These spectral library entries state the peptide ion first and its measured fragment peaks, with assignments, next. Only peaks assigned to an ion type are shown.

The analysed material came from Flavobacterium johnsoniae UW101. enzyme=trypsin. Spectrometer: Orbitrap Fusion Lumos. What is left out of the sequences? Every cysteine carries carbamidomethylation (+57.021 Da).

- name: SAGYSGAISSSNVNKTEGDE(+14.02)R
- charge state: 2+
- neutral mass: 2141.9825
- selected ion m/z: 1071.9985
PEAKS
1436.661=100% <y13+>; 318.177=97% <y2+>; 1349.631=39% <y12+>; 1262.597=30% <y11+>; 1549.740=29% <y14+>; 216.098=27% <b3+>;
576.242=26% <b7-H2O+>; 962.455=25% <y8+>; 720.317=23% <y6+>; 1678.800=22% <y16+ M+1>; 490.226=20% <y4+>; 1764.839=18% <y17+>;
1677.796=17% <y16+>; 1419.640=16% <y13-NH3+>; 566.257=16% <a7+>; 1175.559=15% <y10+>; 707.336=15% <b8+>; 1061.520=13% <y9+>;
848.415=12% <y7+>; 619.273=11% <y5+>; 882.921=11% <y17++>; 505.205=9% <b6-H2O+>; 1332.610=9% <y12-NH3+>; 1620.796=9% <y15+>;
594.253=8% <b7+>; 175.119=8% <y1+>; 945.430=7% <y8-NH3+>; 329.181=7% <internal SGAI>; 1747.808=7% <y17-NH3+>; 1028.484=7% <y20++>
How sure: 90%

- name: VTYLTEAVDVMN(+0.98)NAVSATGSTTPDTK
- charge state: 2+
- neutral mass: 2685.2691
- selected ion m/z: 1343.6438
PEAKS
460.241=100% <y4+>; 1065.505=81% <y11+>; 806.389=58% <y8+>; 1464.679=45% <y15+>; 907.435=42% <y9+>; 561.287=40% <y5+>;
248.160=36% <y2+>; 346.177=33% <b3-H2O+>; 760.386=32% <b7-H2O+>; 1595.723=31% <y16+>; 778.400=29% <b7+>; 1809.815=25% <y18+>;
978.478=25% <y10+>; 1349.654=24% <y14+>; 1164.568=24% <y12+>; 662.334=23% <y6+>; 1235.612=22% <y13+>; 749.367=21% <y7+>;
477.271=18% <b4+>; 707.363=16% <b6+>; 859.453=15% <b8-H2O+>; 1153.040=14% <y23-H2O++>; 314.134=13% <internal TPD>; 302.134=12% <internal TEA>
How sure: 90%
Alternative assignments: VTYLTEAVDVMNN(+0.98)AVSATGSTTPDTK (5%)

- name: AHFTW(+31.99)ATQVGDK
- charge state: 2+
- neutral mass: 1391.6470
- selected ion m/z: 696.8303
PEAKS
209.103=100% <b2+>; 1184.561=40% <y10+>; 356.172=37% <b3+>; 718.375=34% <y7+>; 1037.492=27% <y9+>; 181.108=19% <a2+>;
418.230=17% <y4+>; 319.162=16% <y3+>; 647.338=13% <y6+>; 1166.550=12% <y10-H2O+>; 936.445=11% <y8+>; 129.102=9% <y1-H2O+>;
285.135=8% <internal HF>; 546.290=7% <y5+>; 147.113=6% <y1+>; 1019.483=6% <y9-H2O+>; 457.220=6% <b4+>; 338.162=6% <b3-H2O+>;
675.291=5% <b5+>; 661.313=5% <y11++>; 439.210=5% <b4-H2O+>; 652.309=5% <y11-H2O++>; 918.436=5% <y8-H2O+>; 262.140=4% <y2+>;
746.327=4% <b6+>; 249.124=4% <internal FT>; 604.253=4% <internal HFTW(+31.99)>; 130.086=4% <y1-NH3+>; 1020.473=4% <y9-NH3+>; 257.140=3% <internal HF-CO>;
529.262=3% <y5-NH3+>; 700.362=3% <y7-H2O+>; 290.114=3% <internal W(+31.99)A>; 957.425=3% <b8-H2O+>; 467.193=3% <internal FTW(+31.99)>; 975.432=3% <b8+>;
301.151=2% <y3-H2O+>; 230.114=2% <internal TQ>
How sure: 90%